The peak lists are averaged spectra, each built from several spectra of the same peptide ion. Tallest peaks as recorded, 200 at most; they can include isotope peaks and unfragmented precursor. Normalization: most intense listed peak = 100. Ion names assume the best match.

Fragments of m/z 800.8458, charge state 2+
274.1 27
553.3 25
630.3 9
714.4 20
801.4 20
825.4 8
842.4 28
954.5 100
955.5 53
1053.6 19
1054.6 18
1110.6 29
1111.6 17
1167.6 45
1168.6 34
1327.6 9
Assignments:
954.5,y8
955.5,y8 iso1
1167.6,y11
1168.6,y11 iso1
1110.6,y10
274.1,b3
553.3,y5
1053.6,y9
1111.6,y10 iso1
1327.6,y12
630.3,b7-17
Peptide: TGDC[Carbamidomethyl]GGVLQC[Carbamidomethyl]TGYGR - 90%
Modifications: carbamidomethylation on C4 and carbamidomethylation on C10
Calculated monoisotopic mass: 1599.6770 Da
Share of listed intensity explained: 80%
Bonds covered: 6 of 14
Protein: Zeamatin (Zlp, P33679)
Taxon: Zea mays

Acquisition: The sample was sourced from Zea mays. Ion dissociation was performed by HCD. Fragments were measured at unit resolution, so match them within 0.5 m/z.